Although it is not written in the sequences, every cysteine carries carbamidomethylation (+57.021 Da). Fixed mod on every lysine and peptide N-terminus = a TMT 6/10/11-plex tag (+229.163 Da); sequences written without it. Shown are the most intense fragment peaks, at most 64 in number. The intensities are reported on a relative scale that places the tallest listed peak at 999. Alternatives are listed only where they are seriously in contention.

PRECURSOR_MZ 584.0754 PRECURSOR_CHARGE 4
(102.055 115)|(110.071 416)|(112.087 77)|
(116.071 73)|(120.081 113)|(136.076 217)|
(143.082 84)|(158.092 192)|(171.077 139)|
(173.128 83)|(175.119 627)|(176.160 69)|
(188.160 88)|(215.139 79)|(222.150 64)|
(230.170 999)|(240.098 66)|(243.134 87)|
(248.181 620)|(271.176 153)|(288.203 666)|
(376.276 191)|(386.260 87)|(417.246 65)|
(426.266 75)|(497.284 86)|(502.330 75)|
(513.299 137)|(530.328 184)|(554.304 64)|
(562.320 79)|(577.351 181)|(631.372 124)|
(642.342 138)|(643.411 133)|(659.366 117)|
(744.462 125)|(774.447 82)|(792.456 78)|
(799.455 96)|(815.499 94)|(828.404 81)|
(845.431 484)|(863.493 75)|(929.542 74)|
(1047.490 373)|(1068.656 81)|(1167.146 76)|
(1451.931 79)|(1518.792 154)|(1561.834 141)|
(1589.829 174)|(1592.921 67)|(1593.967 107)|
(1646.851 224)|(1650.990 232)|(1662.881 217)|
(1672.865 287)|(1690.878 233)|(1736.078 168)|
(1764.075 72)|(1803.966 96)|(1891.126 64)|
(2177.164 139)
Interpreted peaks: {"230.170": "intact tag", "288.203": "y2", "175.119": "y1", "845.431": "b6", "1047.490": "b8", "1672.865": "b12-18", "1690.878": "b12", "1662.881": "a12", "158.092": "y1-17", "530.328": "b3", "1589.829": "b11", "1518.792": "b10", "271.176": "y2-17", "1561.834": "a11", "642.342": "b4-17", "513.299": "b3-17", "643.411": "y5", "744.462": "y6", "631.372": "a4", "659.366": "b4", "102.055": "imm(E)", "1803.966": "b13", "815.499": "y7", "243.134": "int. LE", "828.404": "b6-17", "215.139": "int. TI", "112.087": "imm(R-17)", "1167.146": "parent^2", "502.330": "a3", "426.266": "b2-17", "929.542": "y8", "417.246": "y3", "222.150": "b2^2"}
First choice: GRSEADSDKNATILELR 99%
Mods: only the fixed ones; Chemical formula: C92[13C]8H171N27[15N]2O34; Precursor error: -1.2 ppm; Bond coverage: 13 of 16; Residues whose order the peaks leave open: G1-R2, A5-D6, S7-D8

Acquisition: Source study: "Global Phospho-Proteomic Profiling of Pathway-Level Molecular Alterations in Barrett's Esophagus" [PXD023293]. The biological source of the sample is Homo sapiens. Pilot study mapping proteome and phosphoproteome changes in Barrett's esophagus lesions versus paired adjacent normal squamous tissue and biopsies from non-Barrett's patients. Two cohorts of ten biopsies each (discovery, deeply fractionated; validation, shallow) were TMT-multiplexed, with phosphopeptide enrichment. Experimental condition: material: esophageal biopsy; multiplexed: Barrett's esophagus, paired adjacent normal and non-Barrett's control biopsies. The proteins underwent trypsin digestion. Source instrument: Q Exactive HF-X. The software merged each recognised isotope cluster into one peak at charge 1.